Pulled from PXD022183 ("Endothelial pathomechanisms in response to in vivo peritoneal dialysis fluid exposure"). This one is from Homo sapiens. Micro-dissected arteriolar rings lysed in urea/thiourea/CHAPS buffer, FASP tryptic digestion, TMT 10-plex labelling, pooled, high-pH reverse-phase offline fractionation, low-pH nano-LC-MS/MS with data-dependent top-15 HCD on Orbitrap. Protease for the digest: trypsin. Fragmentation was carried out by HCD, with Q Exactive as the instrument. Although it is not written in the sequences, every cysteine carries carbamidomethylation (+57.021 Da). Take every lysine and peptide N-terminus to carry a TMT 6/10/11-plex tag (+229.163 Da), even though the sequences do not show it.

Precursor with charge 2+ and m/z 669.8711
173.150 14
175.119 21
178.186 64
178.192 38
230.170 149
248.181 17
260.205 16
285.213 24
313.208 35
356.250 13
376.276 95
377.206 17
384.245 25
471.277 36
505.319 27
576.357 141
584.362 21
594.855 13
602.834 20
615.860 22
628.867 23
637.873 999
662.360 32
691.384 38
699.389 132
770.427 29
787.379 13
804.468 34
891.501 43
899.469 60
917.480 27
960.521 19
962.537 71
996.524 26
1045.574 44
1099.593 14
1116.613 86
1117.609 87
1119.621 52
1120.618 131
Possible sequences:
- M(ox)ASLDAEK: 99%
Elemental formula: C51[13C]8H101N11[15N]2O19S | Calculated monoisotopic mass: 1337.7266 Da | Bonds covered: 7 of 7 | Organism: Homo sapiens | Cleavage: one end was not made by the enzyme
Fragment assignments:
376.276  y_1
505.319  y_2
576.357  y_3
691.384  y_4
804.468  y_5
891.501  y_6
962.537  y_7
377.206  b_1
384.245  b_2-CH4SO
471.277  b_3-CH4SO
584.362  b_4-CH4SO
699.389  b_5-CH4SO
770.427  b_6-CH4SO
899.469  b_7-CH4SO
637.873  precursor-CH4SO²⁺
230.170  tag ion